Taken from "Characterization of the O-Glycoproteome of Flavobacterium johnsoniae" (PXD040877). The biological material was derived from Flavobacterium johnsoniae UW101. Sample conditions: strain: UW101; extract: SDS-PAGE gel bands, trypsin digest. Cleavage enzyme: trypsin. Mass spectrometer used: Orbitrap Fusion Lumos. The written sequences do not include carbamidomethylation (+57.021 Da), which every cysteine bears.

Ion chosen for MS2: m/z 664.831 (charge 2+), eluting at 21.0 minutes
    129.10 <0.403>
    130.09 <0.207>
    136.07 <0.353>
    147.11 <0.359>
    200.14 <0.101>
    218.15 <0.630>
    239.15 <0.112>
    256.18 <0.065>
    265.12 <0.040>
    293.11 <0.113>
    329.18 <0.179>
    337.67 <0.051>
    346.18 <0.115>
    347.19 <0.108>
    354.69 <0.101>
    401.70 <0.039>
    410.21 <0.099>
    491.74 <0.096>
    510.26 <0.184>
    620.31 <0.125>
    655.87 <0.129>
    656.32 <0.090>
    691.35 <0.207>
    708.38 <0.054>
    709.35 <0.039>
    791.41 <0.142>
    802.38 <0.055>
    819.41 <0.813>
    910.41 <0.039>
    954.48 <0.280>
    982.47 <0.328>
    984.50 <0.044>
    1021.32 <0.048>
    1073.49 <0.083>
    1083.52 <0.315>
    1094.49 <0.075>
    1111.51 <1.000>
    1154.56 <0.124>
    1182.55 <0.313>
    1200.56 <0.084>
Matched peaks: {"147.11": "y1 +K", "218.15": "y2 +A", "347.19": "y3 +E", "510.26": "y4 +Y", "709.35": "y6 +AQ", "1073.49": "y9 +YSN", "256.18": "b2 +VR", "620.31": "b5 +YSN", "691.35": "b6 +A", "346.18": "b6^2", "819.41": "b7 +Q", "410.21": "b7^2", "982.47": "b8 +Y", "491.74": "b8^2", "1111.51": "b9 +E", "1182.55": "b10 +A", "129.10": "y1-18", "130.09": "y1-17", "200.14": "y2-18", "329.18": "y3-18", "239.15": "b2-17", "337.67": "b6-17^2", "802.38": "b7-17", "401.70": "b7-17^2", "1094.49": "b9-17", "791.41": "a7", "954.48": "a8", "1083.52": "a9", "1154.56": "a10", "656.32": "precursor-17^2", "265.12": "int(YE-28)", "293.11": "int(YE)", "136.07": "immonium Y"}
Leading candidate: VRYSNAQYEAK
Certainty: 99%
Modifications: none; Share of listed intensity explained: 94%; Backbone bonds with an ion: 7 of 10; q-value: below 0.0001